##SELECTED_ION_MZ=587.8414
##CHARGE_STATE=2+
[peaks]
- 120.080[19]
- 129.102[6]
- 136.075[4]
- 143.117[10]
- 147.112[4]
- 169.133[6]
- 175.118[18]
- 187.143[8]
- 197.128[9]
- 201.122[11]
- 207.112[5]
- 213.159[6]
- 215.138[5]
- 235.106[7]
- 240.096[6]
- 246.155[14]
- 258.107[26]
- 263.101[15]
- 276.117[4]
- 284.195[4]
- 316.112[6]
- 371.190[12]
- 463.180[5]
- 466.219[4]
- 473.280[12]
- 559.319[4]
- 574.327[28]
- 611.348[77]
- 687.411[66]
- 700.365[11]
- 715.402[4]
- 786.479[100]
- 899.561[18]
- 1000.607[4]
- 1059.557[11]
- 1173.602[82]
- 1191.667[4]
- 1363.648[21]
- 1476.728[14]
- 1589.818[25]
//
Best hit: SSTIVLQTGLR [very high]
Mods: none; Molecular formula: C50H91N15O17; Error: -3.0 ppm; Explained intensity: 40%; Cleavages seen: 6 of 10; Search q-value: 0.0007; Observed mass: 1173.668 Da; Order not fixed by the main ion series: Q7-L10
Identified fragments: {"175.118": "y1+", "258.107": "b3-H2O+", "276.117": "b3+", "371.190": "b4-H2O+", "574.327": "y5+", "687.411": "y6+", "786.479": "y7+", "899.561": "y8+", "1000.607": "y9+"}

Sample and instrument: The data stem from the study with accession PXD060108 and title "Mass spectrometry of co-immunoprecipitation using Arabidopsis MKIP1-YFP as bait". Sample: Arabidopsis thaliana. The sample: strain: Col-0; extract: anti-YFP co-immunoprecipitate. enzyme=trypsin. The spectra were recorded on Q Exactive. The software merged each recognised isotope cluster into one peak at charge 1.